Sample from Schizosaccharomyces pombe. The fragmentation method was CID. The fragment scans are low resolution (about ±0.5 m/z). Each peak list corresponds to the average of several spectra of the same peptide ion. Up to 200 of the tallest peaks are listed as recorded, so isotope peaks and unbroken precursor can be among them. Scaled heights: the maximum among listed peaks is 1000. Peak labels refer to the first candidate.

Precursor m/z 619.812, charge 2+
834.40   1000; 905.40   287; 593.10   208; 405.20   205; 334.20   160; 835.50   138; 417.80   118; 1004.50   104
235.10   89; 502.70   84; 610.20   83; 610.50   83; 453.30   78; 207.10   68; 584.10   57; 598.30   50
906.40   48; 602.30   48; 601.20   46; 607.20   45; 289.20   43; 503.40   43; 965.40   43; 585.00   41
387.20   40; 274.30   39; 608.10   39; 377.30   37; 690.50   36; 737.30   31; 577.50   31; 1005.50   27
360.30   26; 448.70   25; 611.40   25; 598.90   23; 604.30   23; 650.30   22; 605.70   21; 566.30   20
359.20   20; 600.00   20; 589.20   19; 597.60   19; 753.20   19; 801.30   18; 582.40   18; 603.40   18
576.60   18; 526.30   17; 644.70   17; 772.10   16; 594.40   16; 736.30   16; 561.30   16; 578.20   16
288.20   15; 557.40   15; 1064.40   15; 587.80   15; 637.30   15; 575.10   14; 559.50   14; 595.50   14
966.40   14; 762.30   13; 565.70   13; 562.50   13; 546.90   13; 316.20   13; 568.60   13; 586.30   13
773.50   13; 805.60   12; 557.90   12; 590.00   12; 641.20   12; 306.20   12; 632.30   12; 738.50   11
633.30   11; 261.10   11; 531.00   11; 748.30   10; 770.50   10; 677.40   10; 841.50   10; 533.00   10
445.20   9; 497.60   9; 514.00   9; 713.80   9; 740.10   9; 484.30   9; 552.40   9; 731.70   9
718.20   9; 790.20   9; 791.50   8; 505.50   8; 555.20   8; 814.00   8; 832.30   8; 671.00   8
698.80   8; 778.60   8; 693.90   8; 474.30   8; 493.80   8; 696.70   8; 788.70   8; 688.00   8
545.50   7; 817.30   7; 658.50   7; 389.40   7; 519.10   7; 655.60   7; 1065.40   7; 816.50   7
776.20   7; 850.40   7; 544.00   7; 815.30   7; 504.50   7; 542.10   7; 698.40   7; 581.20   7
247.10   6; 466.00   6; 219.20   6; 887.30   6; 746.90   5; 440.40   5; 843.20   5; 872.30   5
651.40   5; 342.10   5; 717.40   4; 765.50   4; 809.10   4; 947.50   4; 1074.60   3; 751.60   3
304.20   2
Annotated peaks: {"274.30": "y2 +VR", "650.30": "y5 +FND", "737.30": "y6 +S", "834.40": "y7 +P", "417.80": "y7 2+", "905.40": "y8 +A", "453.30": "y8 2+", "1004.50": "y9 +V", "502.70": "y9 2+", "235.10": "b2 +SF", "334.20": "b3 +V", "405.20": "b4 +A", "965.40": "b9", "387.20": "b4-H2O", "207.10": "a2", "377.30": "a4", "610.50": "precursor-H2O 2+", "651.40": "y5 isotope", "835.50": "y7 isotope", "906.40": "y8 isotope", "966.40": "b9 isotope", "1005.50": "y9 isotope"}
Peptide matches: {"SFVAPSFNDVR": 0.99}